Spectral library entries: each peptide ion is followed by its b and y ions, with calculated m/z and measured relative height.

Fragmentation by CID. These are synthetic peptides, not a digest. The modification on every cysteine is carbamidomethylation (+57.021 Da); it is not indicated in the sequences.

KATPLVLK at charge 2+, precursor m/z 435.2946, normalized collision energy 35
147.113  9 [y1]
200.139  9 [b2]
260.197  9 [y2]
569.402  22 [y5]
610.392  17 [b6]
670.450  48 [y6]
723.476  26 [b7]
741.487  100 [y7]

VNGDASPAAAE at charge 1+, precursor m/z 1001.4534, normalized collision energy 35
458.225  65 [y5]
544.236  1 [b6]
545.257  20 [y6]
616.294  6 [y7]
641.289  10 [b7]
712.326  15 [b8]
731.321  2 [y8]
783.363  62 [b9]
788.342  14 [y9]
854.400  100 [b10]
902.385  4 [y10]

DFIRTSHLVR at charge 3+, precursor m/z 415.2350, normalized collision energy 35
175.119  14 [y1]
263.103  30 [b2]
266.648  1 [b4^2]
274.187  21 [y2]
306.185  3 [y5^2]
356.709  7 [y6^2]
360.687  3 [b6^2]
376.187  3 [b3]
387.271  91 [y3]
429.217  20 [b7^2]
434.759  30 [y7^2]
485.759  7 [b8^2]
491.301  100 [y8^2]
524.330  12 [y4]
532.288  4 [b4]
535.293  4 [b9^2]
564.835  9 [y9^2]
611.362  3 [y5]
633.336  3 [b5]
712.410  1 [y6]
720.367  13 [b6]
857.426  5 [b7]

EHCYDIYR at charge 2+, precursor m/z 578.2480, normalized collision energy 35
175.119  4 [y1]
267.109  29 [b2]
295.605  3 [b4^2]
338.182  25 [y2]
409.661  31 [b6^2]
427.139  16 [b3]
445.197  12 [y6^2]
451.266  40 [y3]
513.727  67 [y7^2]
566.293  37 [y4]
590.203  2 [b4]
705.230  9 [b5]
729.357  42 [y5]
818.314  6 [b6]
889.387  100 [y6]
981.377  3 [b7]

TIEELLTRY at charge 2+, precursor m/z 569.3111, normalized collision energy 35
182.081  19 [y1]
215.139  7 [b2]
338.182  9 [y2]
344.182  3 [b3]
439.230  18 [y3]
462.245  3 [y7^2]
473.224  4 [b4]
478.774  100 [b8^2]
552.314  18 [y4]
586.308  4 [b5]
665.398  5 [y5]
699.392  8 [b6]
794.441  6 [y6]
800.440  4 [b7]
923.483  24 [y7]
956.541  72 [b8]

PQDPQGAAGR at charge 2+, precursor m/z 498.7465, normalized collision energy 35
226.119  26 [b2]
232.140  3 [y2]
303.178  7 [y3]
328.677  2 [y7^2]
341.146  59 [b3]
374.215  3 [y4]
386.191  2 [y8^2]
431.236  9 [y5]
438.198  2 [b4]
450.220  6 [y9^2]
559.295  2 [y6]
566.257  3 [b5]
623.278  4 [b6]
656.347  100 [y7]
694.315  5 [b7]
765.353  3 [b8]
771.374  67 [y8]
822.374  2 [b9]
899.433  5 [y9]

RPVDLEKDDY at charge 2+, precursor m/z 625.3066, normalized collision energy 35
182.081  1 [y1]
254.161  4 [b2]
297.108  3 [y2]
335.140  2 [y5^2]
353.230  4 [b3]
412.135  1 [y3]
419.743  3 [b7^2]
468.257  45 [b4]
477.256  34 [b8^2]
498.730  1 [y8^2]
534.770  100 [b9^2]
540.230  13 [y4]
581.341  8 [b5]
669.273  2 [y5]
710.383  30 [b6]
782.357  14 [y6]
838.478  21 [b7]
897.384  2 [y7]
953.505  6 [b8]
996.452  2 [y8]
1093.505  3 [y9]